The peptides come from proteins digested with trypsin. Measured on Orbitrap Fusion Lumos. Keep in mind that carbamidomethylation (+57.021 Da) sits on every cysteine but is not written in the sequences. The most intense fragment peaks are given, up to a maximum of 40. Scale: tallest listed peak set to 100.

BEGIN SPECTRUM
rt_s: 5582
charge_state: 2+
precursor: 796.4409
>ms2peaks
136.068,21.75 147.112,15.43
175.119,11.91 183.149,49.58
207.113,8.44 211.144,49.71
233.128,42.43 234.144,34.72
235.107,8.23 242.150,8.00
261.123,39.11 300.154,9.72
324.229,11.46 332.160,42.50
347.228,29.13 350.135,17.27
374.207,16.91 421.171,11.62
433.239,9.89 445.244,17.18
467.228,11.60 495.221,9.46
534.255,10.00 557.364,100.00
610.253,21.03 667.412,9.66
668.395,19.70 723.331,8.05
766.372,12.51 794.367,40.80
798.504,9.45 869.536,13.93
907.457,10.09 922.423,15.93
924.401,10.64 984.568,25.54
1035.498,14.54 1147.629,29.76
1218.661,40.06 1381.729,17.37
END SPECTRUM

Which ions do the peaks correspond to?
147.112 -> y1 +K | 234.144 -> y2 +S | 347.228 -> y3 +I | 557.364 -> y5 +PI | 798.504 -> y7 +LQ | 869.536 -> y8 +A | 984.568 -> y9 +D | 1147.629 -> y10 +Y | 1218.661 -> y11 +A | 1381.729 -> y12 +Y | 211.144 -> b2 +LP | 374.207 -> b3 +Y | 445.244 -> b4 +A | 723.331 -> b6 +YD | 794.367 -> b7 +A | 907.457 -> b8 +L | 1035.498 -> b9 +Q | 667.412 -> y6-H2O | 668.395 -> y6-NH3 | 183.149 -> a2 | 766.372 -> a7 | 207.113 -> internal YA-CO | 233.128 -> internal PY-CO | 235.107 -> internal YA | 242.150 -> internal LQ | 261.123 -> internal PY | 300.154 -> internal DAL | 324.229 -> internal PII | 332.160 -> internal PYA | 350.135 -> internal AYD | 421.171 -> internal AYDA | 495.221 -> internal PYAY

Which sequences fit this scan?
LPYAYDALQPIISK [high, 98%]

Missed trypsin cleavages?
None were missed.